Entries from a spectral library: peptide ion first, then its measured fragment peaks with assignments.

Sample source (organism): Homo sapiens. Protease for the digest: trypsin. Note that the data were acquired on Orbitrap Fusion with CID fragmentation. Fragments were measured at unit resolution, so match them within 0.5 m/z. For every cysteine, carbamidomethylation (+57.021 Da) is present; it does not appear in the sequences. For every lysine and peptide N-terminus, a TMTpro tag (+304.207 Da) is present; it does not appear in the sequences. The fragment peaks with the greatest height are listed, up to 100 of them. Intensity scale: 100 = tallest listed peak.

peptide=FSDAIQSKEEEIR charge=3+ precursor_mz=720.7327
288.3 8 y2
417.3 3 y3
451.4 6
452.3 4
539.4 2 b2
546.3 6 y4
548.4 2
580.4 3
589.3 2
591.7 3
597.6 2
598.5 2
605.5 4
623.0 4
647.6 2
648.4 2
653.4 4
654.4 22 b3
655.4 5 b3 isotope
661.6 3
662.5 3
667.2 2
672.5 2
675.4 2 y5
677.5 4
678.6 3
679.5 2
680.2 2
683.7 2
684.6 2
686.4 2
687.5 2
688.4 2
689.3 2
690.5 2
693.8 3
695.7 3
696.7 2
697.8 2
698.8 5
699.8 8
700.8 4
701.6 2
702.5 7
703.3 4
704.2 8
705.3 5
706.3 4
707.1 2
708.3 5
709.1 5
710.1 4
711.6 12
712.3 6
713.0 2
714.8 4
725.5 4 b4
734.7 3
736.6 2
743.7 4
745.3 2
753.9 29 y10(2+)
754.5 19
755.4 2
761.5 2
762.4 2
763.2 2
768.1 2
777.4 2
808.1 13 b9(2+)
810.6 3
811.7 2
838.5 5 b5
839.5 2 b5 isotope
855.0 5
855.6 4
858.7 2
872.7 12 b10(2+)
907.7 2
923.2 3
928.7 7
937.0 23 b11(2+)
937.6 19
957.4 4
965.4 6
966.4 14 b6
992.3 7
993.4 11 b12(2+)
994.4 17
995.4 4
1001.3 79
1002.4 58
1003.3 100
1004.1 44
1015.5 3
1016.3 5
1017.3 7
1018.2 4
1244.7 2
1352.8 2
Conf.: 95%